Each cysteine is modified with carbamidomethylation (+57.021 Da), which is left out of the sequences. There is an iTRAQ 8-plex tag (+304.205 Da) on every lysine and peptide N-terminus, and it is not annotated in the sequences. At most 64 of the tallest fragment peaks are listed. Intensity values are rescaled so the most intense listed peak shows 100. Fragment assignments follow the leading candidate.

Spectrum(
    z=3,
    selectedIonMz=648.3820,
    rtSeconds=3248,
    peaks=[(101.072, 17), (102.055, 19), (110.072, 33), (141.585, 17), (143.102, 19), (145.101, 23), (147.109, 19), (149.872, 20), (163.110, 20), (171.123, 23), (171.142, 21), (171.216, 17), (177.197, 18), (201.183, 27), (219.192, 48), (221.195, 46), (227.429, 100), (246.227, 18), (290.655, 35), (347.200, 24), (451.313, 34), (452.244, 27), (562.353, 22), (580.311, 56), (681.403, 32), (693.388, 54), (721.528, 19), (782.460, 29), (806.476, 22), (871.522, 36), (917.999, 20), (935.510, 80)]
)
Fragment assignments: 451.313 (y1 +K) | 681.403 (y3 +TE) | 782.460 (y4 +T) | 452.244 (b1 +M(ox)) | 580.311 (b2 +Q) | 693.388 (b3 +L) | 806.476 (b4 +L) | 935.510 (b5 +E) | 562.353 (y2-H2O) | 102.055 (immonium E)
Best hit: M(ox)QLLEIITTEK
Certainty: 0.99
Modifications: oxidation on M1; Molecular formula: C72[13C]14H151N19[15N]2O26S; Monoisotopic mass: 1942.1270 Da; Error: -1.5 ppm; Intensity explained: 38%; Bond coverage: 8 of 10

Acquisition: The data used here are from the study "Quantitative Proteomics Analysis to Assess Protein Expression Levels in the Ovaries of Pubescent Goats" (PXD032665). The sample derives from Capra hircus. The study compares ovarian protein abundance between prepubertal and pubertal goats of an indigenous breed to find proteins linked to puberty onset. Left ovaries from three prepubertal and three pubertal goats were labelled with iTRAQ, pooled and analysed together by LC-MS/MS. Sample details: strain: Anhui white goat; material: ovary; itraq mix: prepubertal and pubertal ovaries. The digesting enzyme was trypsin. Data acquired on Q Exactive HF.